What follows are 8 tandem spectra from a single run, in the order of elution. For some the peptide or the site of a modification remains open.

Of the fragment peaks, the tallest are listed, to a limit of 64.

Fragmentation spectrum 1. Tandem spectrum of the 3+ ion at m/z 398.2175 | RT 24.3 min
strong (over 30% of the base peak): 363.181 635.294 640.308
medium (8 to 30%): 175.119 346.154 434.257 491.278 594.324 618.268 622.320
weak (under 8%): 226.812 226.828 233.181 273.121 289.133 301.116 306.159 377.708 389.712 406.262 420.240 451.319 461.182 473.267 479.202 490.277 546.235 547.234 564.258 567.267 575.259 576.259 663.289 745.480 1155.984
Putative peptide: none found

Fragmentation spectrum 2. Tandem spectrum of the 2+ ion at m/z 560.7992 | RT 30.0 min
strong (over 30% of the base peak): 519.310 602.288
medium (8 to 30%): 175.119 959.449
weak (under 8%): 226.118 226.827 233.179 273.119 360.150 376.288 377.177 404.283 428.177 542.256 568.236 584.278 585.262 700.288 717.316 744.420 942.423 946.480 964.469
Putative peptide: (tmtpro)-VDPQSDR (65%)
Peaks accounted for: 602.29 y5 | 519.31 b2 | 175.12 y1 | 585.26 y5-NH3 | 404.28 b1 | 584.28 y5-H2O | 226.12 int PQ | 946.48 b6 | 744.42 b4 | 428.18 int DPQS | 360.15 y3-NH3 | 376.29 a1 | 377.18 y3 | 717.32 y6 | 273.12 y2-NH3 | 700.29 y6-NH3

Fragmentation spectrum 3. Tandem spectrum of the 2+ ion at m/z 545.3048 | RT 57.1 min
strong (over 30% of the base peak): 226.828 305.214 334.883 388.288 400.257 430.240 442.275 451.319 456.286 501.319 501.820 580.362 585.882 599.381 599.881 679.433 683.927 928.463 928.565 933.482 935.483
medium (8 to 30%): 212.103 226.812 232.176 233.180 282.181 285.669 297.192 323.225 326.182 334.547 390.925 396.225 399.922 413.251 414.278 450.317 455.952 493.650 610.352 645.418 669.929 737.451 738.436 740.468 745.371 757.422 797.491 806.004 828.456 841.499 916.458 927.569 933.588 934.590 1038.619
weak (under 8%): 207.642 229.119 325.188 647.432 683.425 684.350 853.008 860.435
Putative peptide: (tmtpro)-TFGFASR (65%)
Peaks accounted for: 305.21 cleaved tag | 757.42 b4 | 610.35 b3 | 828.46 b5 | 684.35 y6

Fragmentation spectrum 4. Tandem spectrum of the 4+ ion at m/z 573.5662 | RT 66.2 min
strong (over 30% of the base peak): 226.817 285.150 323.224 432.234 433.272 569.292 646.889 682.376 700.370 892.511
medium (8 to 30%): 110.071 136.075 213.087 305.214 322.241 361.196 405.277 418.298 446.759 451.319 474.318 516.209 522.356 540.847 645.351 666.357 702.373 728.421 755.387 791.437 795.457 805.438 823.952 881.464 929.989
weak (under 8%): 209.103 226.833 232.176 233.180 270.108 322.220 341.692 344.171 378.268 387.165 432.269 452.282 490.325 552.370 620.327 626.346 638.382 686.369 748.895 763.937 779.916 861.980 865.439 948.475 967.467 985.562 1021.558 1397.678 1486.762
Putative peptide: unknown

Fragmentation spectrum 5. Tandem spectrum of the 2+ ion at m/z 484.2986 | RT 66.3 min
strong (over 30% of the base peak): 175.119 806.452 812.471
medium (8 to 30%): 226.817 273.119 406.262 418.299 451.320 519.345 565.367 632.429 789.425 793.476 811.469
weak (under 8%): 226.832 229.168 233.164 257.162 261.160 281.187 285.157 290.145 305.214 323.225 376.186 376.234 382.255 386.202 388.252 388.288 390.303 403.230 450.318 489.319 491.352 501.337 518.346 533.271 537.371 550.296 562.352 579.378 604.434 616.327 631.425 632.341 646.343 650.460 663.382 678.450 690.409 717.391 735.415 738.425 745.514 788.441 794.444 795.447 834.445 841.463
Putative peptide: unassigned

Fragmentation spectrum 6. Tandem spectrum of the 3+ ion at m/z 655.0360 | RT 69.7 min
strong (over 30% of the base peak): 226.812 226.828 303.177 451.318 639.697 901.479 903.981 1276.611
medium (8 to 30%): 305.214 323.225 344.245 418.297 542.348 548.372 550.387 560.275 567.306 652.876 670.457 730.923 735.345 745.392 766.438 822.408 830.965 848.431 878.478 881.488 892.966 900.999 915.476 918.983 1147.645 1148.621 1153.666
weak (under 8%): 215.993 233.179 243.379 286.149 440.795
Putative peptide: no confident match

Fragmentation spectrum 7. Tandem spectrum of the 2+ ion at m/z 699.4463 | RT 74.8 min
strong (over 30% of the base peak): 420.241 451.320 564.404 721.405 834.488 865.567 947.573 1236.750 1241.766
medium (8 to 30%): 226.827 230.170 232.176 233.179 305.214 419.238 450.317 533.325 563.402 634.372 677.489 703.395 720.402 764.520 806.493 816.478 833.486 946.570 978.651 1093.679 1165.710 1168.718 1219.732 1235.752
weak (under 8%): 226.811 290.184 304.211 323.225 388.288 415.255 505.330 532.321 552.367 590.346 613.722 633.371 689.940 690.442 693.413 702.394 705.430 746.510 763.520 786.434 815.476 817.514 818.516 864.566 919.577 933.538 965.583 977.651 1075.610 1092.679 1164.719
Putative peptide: (tmtpro)-DITSLIK(tmtpro) (95%)
Modifications: a TMTpro tag on the N-terminus and a TMTpro tag on K7
Intensity explained: 58%
Backbone bonds with an ion: 6 of 6
Protein: Chemotaxis protein (Bd0663, Q6MQ24)
Location: 377-383
Species: Bdellovibrio bacteriovorus
Order not shown by the fragments: none
Peaks accounted for: 451.32 y1 | 420.24 b1 | 834.49 b5 | 947.57 b6 | 564.40 y2 | 721.41 b4 | 865.57 y5 | 634.37 b3 | 533.33 b2 | 764.52 y4 | 978.65 y6 | 816.48 b5-H2O | 677.49 y3 | 305.21 cleaved tag | 806.49 a5 | 703.40 b4-H2O | 690.44 precursor-H2O^2 | 505.33 a2 | 919.58 a6 | 693.41 a4 | 746.51 y4-H2O | 415.26 int ITSL

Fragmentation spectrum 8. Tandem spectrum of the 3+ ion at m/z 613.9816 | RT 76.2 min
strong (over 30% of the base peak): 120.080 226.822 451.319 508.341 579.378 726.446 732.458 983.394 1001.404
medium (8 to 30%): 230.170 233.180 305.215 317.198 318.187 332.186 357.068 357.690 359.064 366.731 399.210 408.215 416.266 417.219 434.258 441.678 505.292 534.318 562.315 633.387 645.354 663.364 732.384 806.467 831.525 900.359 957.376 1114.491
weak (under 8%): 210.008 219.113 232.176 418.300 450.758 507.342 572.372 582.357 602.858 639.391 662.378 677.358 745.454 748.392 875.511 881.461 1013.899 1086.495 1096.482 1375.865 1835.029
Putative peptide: unidentified

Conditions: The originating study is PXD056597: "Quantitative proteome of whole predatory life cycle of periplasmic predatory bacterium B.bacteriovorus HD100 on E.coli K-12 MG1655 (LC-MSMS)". Species of origin: Bdellovibrio bacteriovorus HD100. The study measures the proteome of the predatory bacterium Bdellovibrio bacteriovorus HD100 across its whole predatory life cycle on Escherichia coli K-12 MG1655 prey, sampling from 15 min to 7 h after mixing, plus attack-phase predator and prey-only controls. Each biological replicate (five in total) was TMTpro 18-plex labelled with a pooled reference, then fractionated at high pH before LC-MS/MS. Conditions of this sample: strain: HD100 and K-12 MG1655; material: cell pellet; genotype: wild type; medium: Ca/HEPES buffer. For digestion, trypsin was used. Run on Orbitrap Fusion Lumos.